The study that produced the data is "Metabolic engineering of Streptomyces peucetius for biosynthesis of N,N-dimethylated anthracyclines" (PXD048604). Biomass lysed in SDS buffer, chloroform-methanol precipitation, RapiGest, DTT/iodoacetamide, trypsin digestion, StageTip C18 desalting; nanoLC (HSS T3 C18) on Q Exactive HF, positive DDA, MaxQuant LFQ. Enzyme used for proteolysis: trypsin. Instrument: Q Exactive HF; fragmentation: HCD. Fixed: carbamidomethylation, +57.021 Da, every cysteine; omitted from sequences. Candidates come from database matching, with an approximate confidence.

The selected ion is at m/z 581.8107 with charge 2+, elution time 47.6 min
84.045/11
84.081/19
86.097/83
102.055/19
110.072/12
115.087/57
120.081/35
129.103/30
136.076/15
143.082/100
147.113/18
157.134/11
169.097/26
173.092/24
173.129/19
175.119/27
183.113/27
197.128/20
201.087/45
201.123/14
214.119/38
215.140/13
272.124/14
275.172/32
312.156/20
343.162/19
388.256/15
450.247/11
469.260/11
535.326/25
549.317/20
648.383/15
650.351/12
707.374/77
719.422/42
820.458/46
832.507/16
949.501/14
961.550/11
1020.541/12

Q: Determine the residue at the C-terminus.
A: Residue: lysine (K).

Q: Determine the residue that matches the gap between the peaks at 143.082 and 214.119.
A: The spacing comes out at 71.037. That corresponds to alanine (A), residue mass 71.037.

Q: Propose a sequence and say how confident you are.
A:
1. AAAEIGDFLGAK (confidence 0.99)

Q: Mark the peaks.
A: 147.113 [y1+], 275.172 [y3+], 388.256 [y4+], 535.326 [y5+], 650.351 [y6+], 707.374 [y7+], 820.458 [y8+], 949.501 [y9+], 1020.541 [y10+], 143.082 [b2+], 214.119 [b3+], 343.162 [b4+], 129.103 [y1-H2O+], 201.123 [y2-NH3+], 115.087 [a2+], 173.092 [internal AE-CO], 201.087 [internal AE], 272.124 [internal AAE], 84.045 [Imm-E-H2O], 84.081 [Imm-K-NH3], 86.097 [Imm-L/I], 102.055 [Imm-E], 120.081 [Imm-F]

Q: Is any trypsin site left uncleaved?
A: No, none.